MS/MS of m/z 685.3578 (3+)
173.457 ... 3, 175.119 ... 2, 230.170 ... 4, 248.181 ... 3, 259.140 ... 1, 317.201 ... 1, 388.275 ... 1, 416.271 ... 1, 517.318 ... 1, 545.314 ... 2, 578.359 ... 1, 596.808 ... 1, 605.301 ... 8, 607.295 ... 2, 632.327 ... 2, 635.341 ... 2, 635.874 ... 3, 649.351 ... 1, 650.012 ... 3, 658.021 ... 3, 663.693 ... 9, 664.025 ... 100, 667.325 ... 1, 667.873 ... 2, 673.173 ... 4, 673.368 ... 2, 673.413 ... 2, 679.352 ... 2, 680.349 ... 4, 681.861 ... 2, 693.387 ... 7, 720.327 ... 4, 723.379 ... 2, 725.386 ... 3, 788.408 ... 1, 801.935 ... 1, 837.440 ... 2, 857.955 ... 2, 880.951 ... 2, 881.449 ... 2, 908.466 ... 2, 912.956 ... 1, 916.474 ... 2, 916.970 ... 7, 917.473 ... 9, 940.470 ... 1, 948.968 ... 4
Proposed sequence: (+229.16)-SVEM(+15.99)VAK(+229.16)DDGSGQTR - confident
Chemical formula: C78[13C]8H146N22[15N]2O31S
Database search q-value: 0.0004
Protein: Nuclear pore membrane glycoprotein 210-like (NUP210L, Q5VU65)
Residues: 835-849
Residues whose order the peaks leave open: K7-D8, G10-T14
Fragment matches: [(175.119, "y1"), (230.170, "cleaved tag"), (259.140, "y2-17"), (317.201, "b1"), (388.275, "a2"), (416.271, "b2"), (517.318, "a3"), (545.314, "b3"), (596.808, "y9^2"), (605.301, "y6"), (632.327, "y10^2"), (664.025, "precursor-64^3"), (667.873, "b8^2"), (679.352, "precursor-18^3"), (681.861, "y11^2"), (720.327, "y7"), (725.386, "b9^2"), (788.408, "b11-18^2"), (880.951, "b13-18^2"), (881.449, "b13-18^2 iso1"), (940.470, "b14^2")]

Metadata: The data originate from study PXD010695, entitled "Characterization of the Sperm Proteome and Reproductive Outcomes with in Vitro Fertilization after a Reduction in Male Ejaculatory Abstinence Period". Organism: Homo sapiens. Sample conditions: material: sperm from semen; clinical group: normal. The protease used was trypsin. The peptide ions were fragmented by HCD; the mass spectrometer was Orbitrap Fusion.